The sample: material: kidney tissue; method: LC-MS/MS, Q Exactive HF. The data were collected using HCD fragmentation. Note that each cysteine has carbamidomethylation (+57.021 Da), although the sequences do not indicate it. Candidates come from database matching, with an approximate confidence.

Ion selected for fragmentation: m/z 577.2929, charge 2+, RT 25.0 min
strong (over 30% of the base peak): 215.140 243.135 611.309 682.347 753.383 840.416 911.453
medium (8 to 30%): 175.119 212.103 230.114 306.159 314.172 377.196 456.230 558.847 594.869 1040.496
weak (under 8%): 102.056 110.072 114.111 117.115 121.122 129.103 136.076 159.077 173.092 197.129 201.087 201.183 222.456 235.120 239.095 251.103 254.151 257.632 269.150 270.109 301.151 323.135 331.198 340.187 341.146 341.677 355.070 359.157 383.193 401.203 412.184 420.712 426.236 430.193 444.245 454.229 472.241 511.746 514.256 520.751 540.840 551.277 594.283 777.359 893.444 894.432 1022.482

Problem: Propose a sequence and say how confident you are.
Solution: LEASAAPHAMR
Probability: 99%
Alternatives: n/a

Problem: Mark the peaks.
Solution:
175.12 y1
306.16 y2
377.20 y3
514.26 y4
611.31 y5
682.35 y6
341.68 y6^2
753.38 y7
840.42 y8
420.71 y8^2
911.45 y9
456.23 y9^2
1040.50 y10
520.75 y10^2
243.14 b2
314.17 b3
401.20 b4
472.24 b5
594.28 y5-NH3
893.44 y9-H2O
894.43 y9-NH3
1022.48 y10-H2O
511.75 y10-H2O^2
383.19 b4-H2O
454.23 b5-H2O
215.14 a2
444.25 a5
159.08 AS internal
173.09 EA-CO internal
201.09 EA internal
212.10 ASA-H2O internal
230.11 ASA internal
235.12 PH internal
301.15 ASAA internal
359.16 EASA internal
102.06 immonium E
110.07 immonium H

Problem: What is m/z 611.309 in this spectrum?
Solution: The m/z 611.309 peak is y5, meaning the last 5 residues (PHAMR), charge 1+.

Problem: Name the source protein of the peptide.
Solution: Galactokinase (GALK1, P51570), residues 356 to 366.

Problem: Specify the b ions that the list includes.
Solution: b2, b3, b4 and b5.